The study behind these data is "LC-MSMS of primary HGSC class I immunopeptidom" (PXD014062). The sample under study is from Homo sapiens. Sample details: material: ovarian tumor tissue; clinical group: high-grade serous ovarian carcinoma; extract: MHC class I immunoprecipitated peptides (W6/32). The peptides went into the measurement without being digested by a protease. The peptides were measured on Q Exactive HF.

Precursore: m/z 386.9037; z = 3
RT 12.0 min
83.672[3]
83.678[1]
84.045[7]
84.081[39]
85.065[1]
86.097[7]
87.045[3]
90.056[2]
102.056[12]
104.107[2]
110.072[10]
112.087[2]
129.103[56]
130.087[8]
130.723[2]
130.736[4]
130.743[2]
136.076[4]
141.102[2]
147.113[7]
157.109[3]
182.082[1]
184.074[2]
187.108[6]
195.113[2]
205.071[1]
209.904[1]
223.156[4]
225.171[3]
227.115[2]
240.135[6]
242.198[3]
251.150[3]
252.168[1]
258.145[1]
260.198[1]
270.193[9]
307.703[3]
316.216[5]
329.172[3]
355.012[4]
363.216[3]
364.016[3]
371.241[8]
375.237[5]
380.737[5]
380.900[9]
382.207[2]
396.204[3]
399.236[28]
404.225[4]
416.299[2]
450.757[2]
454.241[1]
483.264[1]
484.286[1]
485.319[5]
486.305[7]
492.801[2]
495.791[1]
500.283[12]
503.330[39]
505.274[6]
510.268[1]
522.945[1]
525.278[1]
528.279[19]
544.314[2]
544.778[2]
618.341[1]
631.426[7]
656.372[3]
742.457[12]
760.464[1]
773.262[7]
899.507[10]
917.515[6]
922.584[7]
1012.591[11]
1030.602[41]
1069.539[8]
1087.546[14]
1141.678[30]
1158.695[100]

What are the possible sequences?
* RLEEKSRIK (99%)

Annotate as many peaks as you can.
imm(E-H2O) at 84.045; imm(K-NH3) at 84.081; imm(L/I) at 86.097; imm(E) at 102.056; imm(R-NH3) at 112.087; y1-H2O at 129.103; y1-NH3 at 130.087; y1 at 147.113; a2 at 242.198; y4++ at 252.168; y2 at 260.198; b2 at 270.193; y5-NH3++ at 307.703; y5++ at 316.216; a3 at 371.241; y6++ at 380.737; precursor-H2O+++ at 380.900; b3-NH3 at 382.207; b3 at 399.236; y3 at 416.299; y4-H2O at 485.319; y4-NH3 at 486.305; y8-H2O++ at 492.801; a4 at 500.283; y4 at 503.330; b4-H2O at 510.268; b4 at 528.279; y5 at 631.426; b5 at 656.372; y6-H2O at 742.457; y6 at 760.464; b7 at 899.507; b8 at 1012.591; precursor at 1158.695
Probably co-isolated: APREAETSRAA, charge 3, m/z 386.87; its peaks: y1 at 90.056; y4 at 404.225; b4 at 454.241; y5 at 505.274; b5 at 525.278; b10 at 1069.539; y10 at 1087.546